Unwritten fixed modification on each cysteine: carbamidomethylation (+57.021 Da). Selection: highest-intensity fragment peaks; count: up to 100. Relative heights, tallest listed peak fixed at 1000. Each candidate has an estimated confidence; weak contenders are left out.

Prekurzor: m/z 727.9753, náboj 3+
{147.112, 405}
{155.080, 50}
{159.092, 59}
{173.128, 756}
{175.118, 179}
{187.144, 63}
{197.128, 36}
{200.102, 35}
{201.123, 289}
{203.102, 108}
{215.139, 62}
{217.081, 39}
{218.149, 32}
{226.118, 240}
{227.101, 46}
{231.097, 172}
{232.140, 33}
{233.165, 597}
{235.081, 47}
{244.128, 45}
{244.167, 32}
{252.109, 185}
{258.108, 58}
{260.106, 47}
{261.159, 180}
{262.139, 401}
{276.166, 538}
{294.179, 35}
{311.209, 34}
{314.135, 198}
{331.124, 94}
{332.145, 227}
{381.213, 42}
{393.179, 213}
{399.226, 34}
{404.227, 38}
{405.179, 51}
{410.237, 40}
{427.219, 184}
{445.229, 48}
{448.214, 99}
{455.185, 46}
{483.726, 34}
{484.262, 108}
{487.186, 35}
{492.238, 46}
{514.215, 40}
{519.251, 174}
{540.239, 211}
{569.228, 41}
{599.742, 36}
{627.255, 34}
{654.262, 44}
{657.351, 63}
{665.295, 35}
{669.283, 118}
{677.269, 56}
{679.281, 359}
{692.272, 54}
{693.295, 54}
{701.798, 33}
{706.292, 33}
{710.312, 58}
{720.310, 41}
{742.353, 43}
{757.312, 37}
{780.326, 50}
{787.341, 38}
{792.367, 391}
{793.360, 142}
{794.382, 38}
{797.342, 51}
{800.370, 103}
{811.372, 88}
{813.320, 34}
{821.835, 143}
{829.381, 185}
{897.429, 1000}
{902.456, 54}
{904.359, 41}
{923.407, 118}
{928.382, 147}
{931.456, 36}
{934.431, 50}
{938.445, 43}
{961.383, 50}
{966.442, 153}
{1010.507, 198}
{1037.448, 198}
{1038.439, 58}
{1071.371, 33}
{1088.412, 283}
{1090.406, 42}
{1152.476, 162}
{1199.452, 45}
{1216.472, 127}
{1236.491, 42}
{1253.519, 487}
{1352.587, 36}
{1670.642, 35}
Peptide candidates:
#1 FLNHSTEHQCMQEFMDK (prob. 99%)
Modified residues: only the fixed ones; Formula: C92H136N26O30S3; Calculated monoisotopic mass: 2180.9078 Da; Bonds covered: 13 of 16; Residues the ladder does not order: F1-L2, S5-E7
Fragment matches:
y1: 147.11
a2: 233.17
y2-H2O: 244.13
b2: 261.16
y2: 262.14
y3: 393.18
int. HSTE: 455.19
b8^2: 483.73
y4: 540.24
y9-H2O^2: 599.74
y5: 669.28
y10^2: 677.27
b11^2: 693.30
b12^2: 757.31
y6-NH3: 780.33
y6: 797.34
b7-H2O: 811.37
b13-NH3^2: 813.32
b13^2: 821.84
b7: 829.38
y14^2: 904.36
y7: 928.38
a8: 938.45
y15^2: 961.38
b8: 966.44
y8-NH3: 1071.37
y8: 1088.41
y9-NH3: 1199.45
y9: 1216.47
b10-H2O: 1236.49
y13: 1670.64

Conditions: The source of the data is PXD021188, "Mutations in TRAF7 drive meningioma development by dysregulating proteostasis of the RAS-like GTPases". Sample source (organism): Homo sapiens. The proteins were cleaved with trypsin. MS instrument: Q Exactive HF.